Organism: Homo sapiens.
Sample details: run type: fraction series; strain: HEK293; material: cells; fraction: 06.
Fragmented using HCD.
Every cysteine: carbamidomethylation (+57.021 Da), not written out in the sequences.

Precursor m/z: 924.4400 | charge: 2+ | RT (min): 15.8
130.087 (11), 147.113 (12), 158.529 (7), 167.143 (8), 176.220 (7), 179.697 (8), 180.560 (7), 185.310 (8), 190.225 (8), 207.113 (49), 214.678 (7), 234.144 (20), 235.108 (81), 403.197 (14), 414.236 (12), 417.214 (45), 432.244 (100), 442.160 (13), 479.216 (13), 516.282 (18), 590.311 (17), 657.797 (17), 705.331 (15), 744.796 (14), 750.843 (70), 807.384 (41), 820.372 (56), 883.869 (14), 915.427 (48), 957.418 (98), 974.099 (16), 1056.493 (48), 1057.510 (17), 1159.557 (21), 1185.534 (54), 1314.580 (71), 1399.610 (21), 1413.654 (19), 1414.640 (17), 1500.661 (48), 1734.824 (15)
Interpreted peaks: 147.113 y1 +K | 234.144 y2 +S | 432.244 y4 +PT | 590.311 y6 +GT | 820.372 y8 +DD | 957.418 y9 +H | 479.216 y9 2+ | 1056.493 y10 +V | 1185.534 y11 +E | 1314.580 y12 +E | 657.797 y12 2+ | 1413.654 y13 +V | 750.843 y14 2+ +S | 807.384 y15 2+ +I | 235.108 b2 +AY | 130.087 y1-NH3 | 414.236 y4-H2O | 417.214 b4-H2O | 516.282 b5-H2O | 207.113 a2 | 915.427 precursor-H2O 2+
Hits: {"AYISVEEVHDDGTPTSK": "99%"}
Modifications: none
Monoisotopic mass: 1846.8585 Da
Explained intensity: 76%
Protein: 26S proteasome non-ATPase regulatory subunit 7 (PSMD7, P51665)
Protein positions: 137-153
Taxon: Homo sapiens
Order taken from the database: A1-Y2, G12-T13, P14-T15